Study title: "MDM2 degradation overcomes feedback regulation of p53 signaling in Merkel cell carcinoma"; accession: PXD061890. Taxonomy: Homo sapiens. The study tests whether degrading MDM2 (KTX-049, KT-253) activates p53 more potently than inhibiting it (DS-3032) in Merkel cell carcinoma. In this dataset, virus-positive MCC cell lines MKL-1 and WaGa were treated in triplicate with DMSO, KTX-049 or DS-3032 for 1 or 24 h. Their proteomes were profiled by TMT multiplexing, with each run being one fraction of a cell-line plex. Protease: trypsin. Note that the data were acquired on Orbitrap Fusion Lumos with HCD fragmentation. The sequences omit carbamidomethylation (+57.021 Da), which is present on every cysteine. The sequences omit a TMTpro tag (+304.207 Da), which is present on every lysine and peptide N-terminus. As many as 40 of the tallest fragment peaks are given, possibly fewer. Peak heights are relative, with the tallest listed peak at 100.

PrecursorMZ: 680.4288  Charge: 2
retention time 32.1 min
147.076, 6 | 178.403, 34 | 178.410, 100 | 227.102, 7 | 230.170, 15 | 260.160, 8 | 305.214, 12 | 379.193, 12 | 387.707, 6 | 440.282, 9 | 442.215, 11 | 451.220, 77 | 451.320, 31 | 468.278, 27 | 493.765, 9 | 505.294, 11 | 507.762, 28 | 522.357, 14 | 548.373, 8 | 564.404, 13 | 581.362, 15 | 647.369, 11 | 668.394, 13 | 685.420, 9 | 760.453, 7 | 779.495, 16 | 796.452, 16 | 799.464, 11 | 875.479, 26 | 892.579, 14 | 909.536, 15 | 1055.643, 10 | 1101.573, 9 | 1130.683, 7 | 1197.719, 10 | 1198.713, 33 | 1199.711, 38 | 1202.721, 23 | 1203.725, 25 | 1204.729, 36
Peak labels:
451.320 → y1
564.404 → y2
779.495 → y5
892.579 → y6
468.278 → b1
581.362 → b2
796.452 → b5
909.536 → b6
440.282 → a1
305.214 → tag ion
Ranking:
1. YLAGSIK [tentative, 60%]
2. YASGLLK [doubtful, 30%]
The fragments do not clearly separate these candidates.